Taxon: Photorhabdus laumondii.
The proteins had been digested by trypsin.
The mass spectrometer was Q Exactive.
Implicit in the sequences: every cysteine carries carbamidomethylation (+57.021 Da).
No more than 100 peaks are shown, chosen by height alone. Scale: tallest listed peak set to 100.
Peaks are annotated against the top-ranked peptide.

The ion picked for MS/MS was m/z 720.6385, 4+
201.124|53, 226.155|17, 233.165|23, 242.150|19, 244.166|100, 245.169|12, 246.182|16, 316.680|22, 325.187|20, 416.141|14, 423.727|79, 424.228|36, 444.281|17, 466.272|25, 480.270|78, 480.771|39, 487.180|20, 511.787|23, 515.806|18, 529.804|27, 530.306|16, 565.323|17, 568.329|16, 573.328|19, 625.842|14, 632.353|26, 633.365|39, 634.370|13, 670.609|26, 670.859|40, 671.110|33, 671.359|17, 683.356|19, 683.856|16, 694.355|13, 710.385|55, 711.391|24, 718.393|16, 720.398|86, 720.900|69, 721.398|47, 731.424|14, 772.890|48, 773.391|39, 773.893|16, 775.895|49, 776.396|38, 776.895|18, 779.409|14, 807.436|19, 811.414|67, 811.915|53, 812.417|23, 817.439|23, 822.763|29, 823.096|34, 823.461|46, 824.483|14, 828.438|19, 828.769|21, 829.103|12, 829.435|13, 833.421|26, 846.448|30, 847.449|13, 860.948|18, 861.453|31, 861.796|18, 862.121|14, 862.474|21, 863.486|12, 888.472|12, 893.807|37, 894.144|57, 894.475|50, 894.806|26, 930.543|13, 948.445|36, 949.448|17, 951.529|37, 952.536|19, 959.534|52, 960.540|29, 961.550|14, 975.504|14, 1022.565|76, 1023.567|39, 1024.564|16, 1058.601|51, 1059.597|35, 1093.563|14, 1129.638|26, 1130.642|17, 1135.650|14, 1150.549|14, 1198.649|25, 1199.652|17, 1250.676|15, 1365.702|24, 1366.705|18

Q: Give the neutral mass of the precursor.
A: The value is 2878.525 Da, the product of (m/z − 1.00728) and 4.

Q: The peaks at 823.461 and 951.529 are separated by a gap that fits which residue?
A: Gap: 128.068 | Match: glutamine (Q) | Residue mass: 128.059

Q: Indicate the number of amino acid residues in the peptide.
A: 27 residues long.

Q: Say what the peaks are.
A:
244.166,y2
444.281,y4
573.328,y5
710.385,y6
823.461,y7
951.529,y8
1022.565,y9
511.787,y9 2+
1135.650,y10
568.329,y10 2+
1250.676,y11
625.842,y11 2+
1365.702,y12
683.356,y12 2+
775.895,y14 2+
811.414,y15 2+
860.948,y16 2+
828.438,y23 3+
861.453,y24 3+
893.807,y25 3+
670.609,y25 4+
201.124,b2
466.272,b9 2+
226.155,y2-H2O
242.150,internal QL
325.187,internal PVQ
416.141,internal GQDD
632.353,internal PVQGLH
245.169,y2 iso1
670.859,y25 4+ iso1
671.110,y25 4+ iso2
671.359,y25 4+ iso3
683.856,y12 2+ iso1
711.391,y6 iso1
776.396,y14 2+ iso1
776.895,y14 2+ iso2
811.915,y15 2+ iso1
812.417,y15 2+ iso2
828.769,y23 3+ iso1
829.103,y23 3+ iso2
829.435,y23 3+ iso3
861.796,y24 3+ iso1
862.121,y24 3+ iso2
894.144,y25 3+ iso1
894.475,y25 3+ iso2
894.806,y25 3+ iso3
952.536,y8 iso1
1023.567,y9 iso1
1024.564,y9 iso2
1366.705,y12 iso1

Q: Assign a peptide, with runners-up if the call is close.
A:
#1 SLPVQGLHVDLVAGQDDIAQLHESLPK (confidence 99%)